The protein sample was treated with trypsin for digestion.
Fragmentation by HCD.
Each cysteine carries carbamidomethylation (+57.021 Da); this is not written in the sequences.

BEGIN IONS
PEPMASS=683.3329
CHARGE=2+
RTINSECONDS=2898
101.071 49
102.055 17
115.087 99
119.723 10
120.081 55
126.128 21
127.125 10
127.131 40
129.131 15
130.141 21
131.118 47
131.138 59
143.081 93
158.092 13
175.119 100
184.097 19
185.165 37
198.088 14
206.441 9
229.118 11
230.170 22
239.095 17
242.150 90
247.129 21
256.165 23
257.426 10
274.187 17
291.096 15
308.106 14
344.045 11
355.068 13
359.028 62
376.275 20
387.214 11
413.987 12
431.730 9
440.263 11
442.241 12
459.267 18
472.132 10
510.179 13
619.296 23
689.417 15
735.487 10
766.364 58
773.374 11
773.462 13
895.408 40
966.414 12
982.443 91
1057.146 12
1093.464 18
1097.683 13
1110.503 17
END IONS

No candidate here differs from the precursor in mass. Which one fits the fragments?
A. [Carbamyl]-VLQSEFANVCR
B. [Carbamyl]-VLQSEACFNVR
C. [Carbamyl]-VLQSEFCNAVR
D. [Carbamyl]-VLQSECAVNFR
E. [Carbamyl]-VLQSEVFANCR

C, that is, [Carbamyl]-VLQSEFCNAVR. Matches among the b and y ions: 8 for A, 8 for B, 10 for C, 7 for D and 7 for E.

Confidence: high, 99%
Assignments: 175.119 = y1, 274.187 = y2, 459.267 = y4, 619.296 = y5, 766.364 = y6, 895.408 = y7, 982.443 = y8, 1110.503 = y9, 143.081 = b1, 256.165 = b2, 158.092 = y1-NH3, 442.241 = y4-NH3, 1093.464 = y9-NH3, 115.087 = a1, 242.150 = LQ internal, 308.106 = FC internal, 101.071 = imm Q, 102.055 = imm E, 120.081 = imm F